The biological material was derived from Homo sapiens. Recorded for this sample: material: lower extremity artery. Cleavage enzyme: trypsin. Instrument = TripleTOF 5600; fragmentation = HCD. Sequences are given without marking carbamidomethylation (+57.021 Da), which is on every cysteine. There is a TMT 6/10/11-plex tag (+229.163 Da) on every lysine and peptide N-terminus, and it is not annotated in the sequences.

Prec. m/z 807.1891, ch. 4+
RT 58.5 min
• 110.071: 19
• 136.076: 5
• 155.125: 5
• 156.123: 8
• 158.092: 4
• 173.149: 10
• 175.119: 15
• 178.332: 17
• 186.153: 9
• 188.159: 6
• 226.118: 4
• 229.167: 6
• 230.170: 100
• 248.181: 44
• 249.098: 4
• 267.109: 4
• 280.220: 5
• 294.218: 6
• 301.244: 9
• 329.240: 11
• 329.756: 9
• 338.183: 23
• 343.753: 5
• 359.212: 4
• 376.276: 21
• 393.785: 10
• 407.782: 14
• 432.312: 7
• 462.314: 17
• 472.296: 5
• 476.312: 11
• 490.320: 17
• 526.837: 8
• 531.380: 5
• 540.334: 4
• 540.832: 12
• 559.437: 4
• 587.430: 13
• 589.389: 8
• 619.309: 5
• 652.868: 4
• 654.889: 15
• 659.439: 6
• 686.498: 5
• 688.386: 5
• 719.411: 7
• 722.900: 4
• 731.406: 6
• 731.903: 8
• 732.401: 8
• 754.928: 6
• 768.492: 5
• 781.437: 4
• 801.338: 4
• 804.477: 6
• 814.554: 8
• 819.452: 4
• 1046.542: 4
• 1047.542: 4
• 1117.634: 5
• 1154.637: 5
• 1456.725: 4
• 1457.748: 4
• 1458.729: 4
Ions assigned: cleaved tag (230.170), y1 (376.276), immonium H (110.071), y2 (490.320), b7++ (654.889), b3++ (407.782), b1 (587.430), b5++ (540.832), b4++ (476.312), b3 (814.554), y3 (589.389), b8++ (719.411), b1++ (294.218), b9++ (754.928), y5 (804.477), b2++ (343.753), y8 (1117.634), b2 (686.498), b14-NH3++ (1046.542), b10++ (819.452), a1 (559.437)
Suggested sequence: KVQHELDEAEERADIAESQVNK
Confidence: 0.99
Formula: C129[13C]12H232N35[15N]3O47
Calculated mass: 3224.7246 Da
Intensity explained: 47%
Bond coverage: 14 of 21
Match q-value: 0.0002
Stretches of unproven order: L6-D7, E11-D14, I15-E17, S18-Q19